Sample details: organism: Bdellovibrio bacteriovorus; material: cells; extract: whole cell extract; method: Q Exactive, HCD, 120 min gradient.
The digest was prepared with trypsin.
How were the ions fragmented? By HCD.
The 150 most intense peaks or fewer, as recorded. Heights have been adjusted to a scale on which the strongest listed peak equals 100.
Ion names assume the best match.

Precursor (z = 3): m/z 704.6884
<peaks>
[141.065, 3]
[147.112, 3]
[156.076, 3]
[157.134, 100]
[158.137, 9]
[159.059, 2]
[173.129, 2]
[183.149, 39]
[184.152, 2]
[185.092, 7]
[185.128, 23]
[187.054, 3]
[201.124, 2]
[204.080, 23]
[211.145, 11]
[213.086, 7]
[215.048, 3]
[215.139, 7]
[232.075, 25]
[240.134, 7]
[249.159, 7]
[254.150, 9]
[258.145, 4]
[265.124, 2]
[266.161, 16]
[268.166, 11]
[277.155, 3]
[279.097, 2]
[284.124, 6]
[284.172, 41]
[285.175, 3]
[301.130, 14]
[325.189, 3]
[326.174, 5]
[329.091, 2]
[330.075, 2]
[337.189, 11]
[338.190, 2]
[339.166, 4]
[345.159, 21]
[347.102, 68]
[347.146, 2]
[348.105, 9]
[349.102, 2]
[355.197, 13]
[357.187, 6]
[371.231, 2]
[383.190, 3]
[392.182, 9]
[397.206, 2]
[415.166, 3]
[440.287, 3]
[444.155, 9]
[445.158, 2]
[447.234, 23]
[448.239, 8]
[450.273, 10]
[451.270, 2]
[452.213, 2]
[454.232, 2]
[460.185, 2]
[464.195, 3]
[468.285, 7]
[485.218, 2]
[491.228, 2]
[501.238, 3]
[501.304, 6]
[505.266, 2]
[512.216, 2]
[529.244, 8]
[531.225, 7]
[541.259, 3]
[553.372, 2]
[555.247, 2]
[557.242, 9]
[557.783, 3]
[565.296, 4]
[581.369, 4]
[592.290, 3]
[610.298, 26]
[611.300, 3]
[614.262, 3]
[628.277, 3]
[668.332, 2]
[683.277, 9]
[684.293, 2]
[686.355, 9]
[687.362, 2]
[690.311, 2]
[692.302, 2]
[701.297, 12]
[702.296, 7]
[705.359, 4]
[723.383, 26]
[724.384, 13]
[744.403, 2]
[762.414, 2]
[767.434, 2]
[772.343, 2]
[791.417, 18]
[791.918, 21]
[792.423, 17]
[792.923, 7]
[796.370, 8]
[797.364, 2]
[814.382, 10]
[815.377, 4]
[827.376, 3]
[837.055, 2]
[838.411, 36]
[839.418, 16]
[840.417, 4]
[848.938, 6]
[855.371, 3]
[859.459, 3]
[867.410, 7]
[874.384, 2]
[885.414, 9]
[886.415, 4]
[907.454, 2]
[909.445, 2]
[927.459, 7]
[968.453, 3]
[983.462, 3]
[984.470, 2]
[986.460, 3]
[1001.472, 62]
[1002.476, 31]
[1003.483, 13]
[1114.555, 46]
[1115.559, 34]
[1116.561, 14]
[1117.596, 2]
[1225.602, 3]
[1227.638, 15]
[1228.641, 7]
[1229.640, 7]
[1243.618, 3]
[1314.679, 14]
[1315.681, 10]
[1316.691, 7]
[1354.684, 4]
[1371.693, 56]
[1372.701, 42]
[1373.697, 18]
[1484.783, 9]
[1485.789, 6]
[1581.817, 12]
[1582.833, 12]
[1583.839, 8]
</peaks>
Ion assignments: 147.11 y1; 284.17 y2; 447.23 y3; 610.30 y4; 723.38 y5; 838.41 y6; 1001.47 y7; 501.24 y7^2; 1114.56 y8; 557.78 y8^2; 1227.64 y9; 1314.68 y10; 1371.69 y11; 686.36 y11^2; 1484.78 y12; 1581.82 y13; 791.42 y13^2; 848.94 y14^2; 185.13 b2; 345.16 b3; 531.23 b5; 628.28 b6; 885.41 b9; 983.46 b17^2; 266.16 y2-H2O; 592.29 y4-H2O; 1354.68 y11-NH3; 867.41 b9-H2O; 157.13 a2; 173.13 SI-CO internal; 183.15 PI-CO internal; 185.09 DP-CO internal; 201.12 SI internal; 204.08 C[Carbamidomethyl]A-CO internal; 211.15 PI internal; 213.09 DP internal; 232.08 C[Carbamidomethyl]A internal; 240.13 IGS-H2O internal; 249.16 LY-CO internal; 258.15 IGS internal; 268.17 PIG internal; 277.16 LY internal; 279.10 YD internal; 284.12 ADP internal; 301.13 YH internal; 326.17 DPI internal; 347.10 C[Carbamidomethyl]AD internal; 355.20 PIGS internal; 371.23 IGSI internal; 383.19 DPIG internal; 392.18 LYD internal; 397.21 ADPI internal; 444.16 C[Carbamidomethyl]ADP internal; 460.19 IC[Carbamidomethyl]AD internal; 464.20 YYH internal; 468.29 PIGSI internal; 505.27 ILYD internal; 555.25 YDLY internal; 581.37 PIGSIL internal; 158.14 a2 iso1; 184.15 PI-CO internal iso1; 285.18 y2 iso1; 348.11 C[Carbamidomethyl]AD internal iso1; 445.16 C[Carbamidomethyl]ADP internal iso1; 448.24 y3 iso1; 611.30 y4 iso1; 724.38 y5 iso1; 791.92 y13^2 iso1; 792.42 y13^2 iso2; 792.92 y13^2 iso3; 839.42 y6 iso1; 840.42 y6 iso2; 886.42 b9 iso1; 1002.48 y7 iso1; 1003.48 y7 iso2; 1115.56 y8 iso1; 1116.56 y8 iso2; 1228.64 y9 iso1; 1229.64 y9 iso2; 1315.68 y10 iso1; 1316.69 y10 iso2; 1372.70 y11 iso1; 1373.70 y11 iso2; 1485.79 y12 iso1; 1582.83 y13 iso1; 1583.84 y13 iso2
Interpretation: AIC[Carbamidomethyl]ADPIGSILYDLYYHK
ID confidence: high, 99%
Alternatives: nothing close
Modified residues: carbamidomethylation on C3; Chemical formula: C98H146N22O28S; Calculated monoisotopic mass: 2111.0398 Da; Precursor error: +1.7 ppm; Matched intensity: 83%; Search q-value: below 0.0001; Protein match: Cystathionine beta-synthase (Bd3796, Q6MGX3); Position in protein: 202-219; Taxon: Bdellovibrio bacteriovorus